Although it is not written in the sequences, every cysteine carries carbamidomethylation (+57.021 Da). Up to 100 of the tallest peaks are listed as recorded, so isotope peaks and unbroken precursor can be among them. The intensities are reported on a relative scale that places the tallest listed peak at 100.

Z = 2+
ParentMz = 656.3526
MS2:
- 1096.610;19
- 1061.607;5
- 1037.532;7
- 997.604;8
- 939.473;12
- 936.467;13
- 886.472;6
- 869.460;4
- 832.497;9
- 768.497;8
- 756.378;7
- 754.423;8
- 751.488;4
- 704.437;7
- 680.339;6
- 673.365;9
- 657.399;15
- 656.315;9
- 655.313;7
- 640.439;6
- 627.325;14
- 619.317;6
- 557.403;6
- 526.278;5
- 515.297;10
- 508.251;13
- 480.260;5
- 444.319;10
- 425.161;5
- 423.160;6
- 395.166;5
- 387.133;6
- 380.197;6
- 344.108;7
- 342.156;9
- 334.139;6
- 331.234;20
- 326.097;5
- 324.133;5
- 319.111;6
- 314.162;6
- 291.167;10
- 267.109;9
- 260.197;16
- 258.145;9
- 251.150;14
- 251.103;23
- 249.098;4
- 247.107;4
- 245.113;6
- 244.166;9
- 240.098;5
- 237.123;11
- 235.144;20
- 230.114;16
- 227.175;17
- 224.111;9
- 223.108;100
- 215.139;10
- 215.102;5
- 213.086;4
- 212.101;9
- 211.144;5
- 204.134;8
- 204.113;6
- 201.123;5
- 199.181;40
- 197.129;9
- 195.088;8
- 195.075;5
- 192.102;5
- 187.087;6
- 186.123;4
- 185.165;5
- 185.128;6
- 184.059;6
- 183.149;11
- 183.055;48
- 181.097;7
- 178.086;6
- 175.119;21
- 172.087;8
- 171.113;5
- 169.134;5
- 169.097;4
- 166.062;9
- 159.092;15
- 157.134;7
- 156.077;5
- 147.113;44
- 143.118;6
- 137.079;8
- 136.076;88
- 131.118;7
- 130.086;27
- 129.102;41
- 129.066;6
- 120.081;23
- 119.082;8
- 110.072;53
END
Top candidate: SYTQQM(+15.99)LLALK
How sure: firm
Not ruled out: nothing close
Modifications: oxidation on M6; Monoisotopic mass: 1310.6904 Da; Precursor mass error: +0.2 ppm; Bond coverage: 8 of 10; Residues whose order the peaks leave open: S1-Y2, T3-Q4
Peak labels:
223.108: a2
136.076: imm(Y)
147.113: y1
129.102: y1-H2O
130.086: y1-NH3
251.103: b2
331.234: y3
260.197: y2
444.319: y4
224.111: a2 isotope
832.497: y7
137.079: imm(Y) isotope
997.604: y9-CH4SO
768.497: y7-CH4SO
704.437: y6
640.439: y6-CH4SO
334.139: b3-H2O
557.403: y5
1061.607: y9

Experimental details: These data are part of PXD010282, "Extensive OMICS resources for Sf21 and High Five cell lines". The study covers Spodoptera frugiperda and Trichoplusia ni. Experimental condition: strain: Sf21; material: cells; extract: tryptic peptides, high pH reversed-phase prefractionated; method: MaxQuant Andromeda peak list, HCD FTMS. Protease used: trypsin. Note that fragments of known charge are reported as if singly charged.